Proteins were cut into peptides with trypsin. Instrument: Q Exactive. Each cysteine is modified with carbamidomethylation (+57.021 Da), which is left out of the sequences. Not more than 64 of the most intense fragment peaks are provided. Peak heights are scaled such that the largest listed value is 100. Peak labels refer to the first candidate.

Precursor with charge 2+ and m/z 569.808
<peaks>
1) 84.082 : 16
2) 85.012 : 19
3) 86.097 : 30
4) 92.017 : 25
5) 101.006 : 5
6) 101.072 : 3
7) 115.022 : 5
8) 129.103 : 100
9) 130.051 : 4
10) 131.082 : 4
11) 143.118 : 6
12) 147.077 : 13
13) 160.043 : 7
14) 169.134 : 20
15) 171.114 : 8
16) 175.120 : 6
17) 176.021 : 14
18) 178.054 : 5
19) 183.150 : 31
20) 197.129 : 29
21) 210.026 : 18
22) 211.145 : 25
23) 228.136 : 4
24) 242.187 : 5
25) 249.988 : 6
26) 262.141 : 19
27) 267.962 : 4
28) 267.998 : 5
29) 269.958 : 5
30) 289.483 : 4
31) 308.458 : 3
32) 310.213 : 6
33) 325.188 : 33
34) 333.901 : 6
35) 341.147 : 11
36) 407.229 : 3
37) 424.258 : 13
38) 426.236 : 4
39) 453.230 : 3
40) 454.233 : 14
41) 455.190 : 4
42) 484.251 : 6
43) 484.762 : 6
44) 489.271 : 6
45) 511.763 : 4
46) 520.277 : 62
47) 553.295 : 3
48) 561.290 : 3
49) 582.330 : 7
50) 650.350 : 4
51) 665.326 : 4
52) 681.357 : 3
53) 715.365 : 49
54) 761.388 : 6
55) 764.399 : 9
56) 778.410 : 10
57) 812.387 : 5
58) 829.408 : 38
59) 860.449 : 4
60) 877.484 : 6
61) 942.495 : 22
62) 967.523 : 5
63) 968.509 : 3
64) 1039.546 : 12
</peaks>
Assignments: y2 262.141; y4 489.271; y6 715.365; y7 829.408; y8 942.495; y9 1039.546; y9^2+ 520.277; b2 197.129; b3 310.213; b4 424.258; b6 650.350; b7 764.399; b8 877.484; y7-17 812.387; y9-17^2+ 511.763; b4-17 407.229; b8-17 860.449; a2 169.134; PL-28 internal 183.150; PL internal 211.145; LN internal 228.136; LK internal 242.187; PLN internal 325.188; NPE internal 341.147; LNPE internal 454.233; NPEN internal 455.190; PENLK internal 582.330; PLNPEN internal 665.326; K-17 immonium 84.082; L/I immonium 86.097
Interpretation: VPLNPENLKD, almost certain
PTMs: none; Formula: C50H83N13O17; Monoisotopic mass: 1137.6030 Da; Bonds covered: 7 of 9; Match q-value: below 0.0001; Order not shown by the fragments: P5-E6, K9-D10